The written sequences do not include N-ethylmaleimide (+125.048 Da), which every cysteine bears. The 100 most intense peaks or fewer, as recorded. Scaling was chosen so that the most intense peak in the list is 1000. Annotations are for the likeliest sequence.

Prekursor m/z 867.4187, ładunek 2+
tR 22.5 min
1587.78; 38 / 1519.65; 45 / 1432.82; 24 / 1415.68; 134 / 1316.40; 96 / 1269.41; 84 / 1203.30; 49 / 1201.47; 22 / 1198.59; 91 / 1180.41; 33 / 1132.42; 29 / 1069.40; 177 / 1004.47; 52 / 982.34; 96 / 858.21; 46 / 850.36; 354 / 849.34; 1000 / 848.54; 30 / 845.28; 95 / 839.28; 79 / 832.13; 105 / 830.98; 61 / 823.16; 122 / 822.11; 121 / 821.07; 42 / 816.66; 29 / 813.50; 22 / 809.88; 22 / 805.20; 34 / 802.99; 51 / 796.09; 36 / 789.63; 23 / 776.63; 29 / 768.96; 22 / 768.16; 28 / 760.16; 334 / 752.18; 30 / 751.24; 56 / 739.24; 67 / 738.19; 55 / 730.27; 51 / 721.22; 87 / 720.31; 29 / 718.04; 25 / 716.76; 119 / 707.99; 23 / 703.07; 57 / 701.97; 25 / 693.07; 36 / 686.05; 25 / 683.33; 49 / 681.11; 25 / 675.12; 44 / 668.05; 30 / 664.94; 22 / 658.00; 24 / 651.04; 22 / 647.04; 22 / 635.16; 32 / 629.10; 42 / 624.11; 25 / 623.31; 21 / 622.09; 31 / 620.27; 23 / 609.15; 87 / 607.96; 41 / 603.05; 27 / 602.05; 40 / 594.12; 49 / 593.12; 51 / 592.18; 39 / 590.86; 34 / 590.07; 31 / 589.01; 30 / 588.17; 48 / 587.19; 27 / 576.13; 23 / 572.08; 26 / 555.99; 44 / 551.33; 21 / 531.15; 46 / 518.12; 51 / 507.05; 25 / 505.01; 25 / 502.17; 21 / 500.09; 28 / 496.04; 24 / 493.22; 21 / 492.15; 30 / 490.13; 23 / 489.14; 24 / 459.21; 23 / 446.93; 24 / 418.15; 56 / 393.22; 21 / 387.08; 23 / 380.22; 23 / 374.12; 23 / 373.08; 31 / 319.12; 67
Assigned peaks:
- y3, 319.12
- y4, 418.15
- b5-H2O, 518.12
- y5, 531.15
- y13^2, 716.76
- y7, 730.27
- y14^2, 760.16
- y8, 845.28
- y9, 982.34
- b9, 1004.47
- y10, 1069.40
- b10, 1132.42
- y11-H2O, 1180.41
- y11, 1198.59
- b11, 1203.30
- y12, 1269.41
- b12, 1316.40
- b13, 1415.68
- y14, 1519.65
- b15, 1587.78
Best hit: TISYAESHDQALVGDK
Posterior probability: 0.99
Other possibilities: none
Formula: C74H116N20O28
Theoretical neutral mass: 1732.8268 Da
Precursor mass error: -2.3 ppm
Share of listed intensity explained: 29%
Cleavages seen: 13 of 15
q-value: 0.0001
Neutral mass: 1732.823 Da
Order not shown by the fragments: T1-I2, G14-D15

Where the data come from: Protease used: trypsin. Acquisition: CID on Orbitrap Fusion Lumos. Expect fragment mass errors of up to 0.5 m/z.